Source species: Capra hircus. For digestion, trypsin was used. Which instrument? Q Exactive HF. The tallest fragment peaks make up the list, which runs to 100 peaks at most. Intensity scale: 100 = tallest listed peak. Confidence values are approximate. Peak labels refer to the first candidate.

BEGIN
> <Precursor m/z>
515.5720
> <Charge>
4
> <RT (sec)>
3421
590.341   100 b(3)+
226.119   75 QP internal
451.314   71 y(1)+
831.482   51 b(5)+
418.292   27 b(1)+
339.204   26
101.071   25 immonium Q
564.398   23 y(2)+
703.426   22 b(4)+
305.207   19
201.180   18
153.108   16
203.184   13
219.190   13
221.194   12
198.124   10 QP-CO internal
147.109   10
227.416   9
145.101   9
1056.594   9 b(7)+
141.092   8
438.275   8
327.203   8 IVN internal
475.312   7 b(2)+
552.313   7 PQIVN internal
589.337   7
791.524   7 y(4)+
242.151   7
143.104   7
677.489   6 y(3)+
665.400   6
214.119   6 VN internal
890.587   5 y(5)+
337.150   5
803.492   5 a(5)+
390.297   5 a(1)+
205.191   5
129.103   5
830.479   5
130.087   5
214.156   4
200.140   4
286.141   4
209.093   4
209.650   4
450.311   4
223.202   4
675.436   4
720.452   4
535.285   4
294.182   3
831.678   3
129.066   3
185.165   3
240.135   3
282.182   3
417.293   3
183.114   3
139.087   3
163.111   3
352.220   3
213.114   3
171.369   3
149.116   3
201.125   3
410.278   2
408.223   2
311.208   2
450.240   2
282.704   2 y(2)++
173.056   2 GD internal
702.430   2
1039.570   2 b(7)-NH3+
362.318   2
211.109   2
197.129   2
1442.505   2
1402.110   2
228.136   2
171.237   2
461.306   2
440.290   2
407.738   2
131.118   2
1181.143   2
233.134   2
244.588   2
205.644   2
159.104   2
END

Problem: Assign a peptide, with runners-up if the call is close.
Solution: (itraq8)-IGDLQPQIVNLLK(itraq8) (very high, 99%)

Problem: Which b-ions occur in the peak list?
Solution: b1, b2, b3, b4, b5 and b7.

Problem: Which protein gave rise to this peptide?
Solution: Collagen alpha-3(VI) chain (A0A8C2RV80), residues 1001 to 1013; the same sequence is also encoded elsewhere (other genes: 9).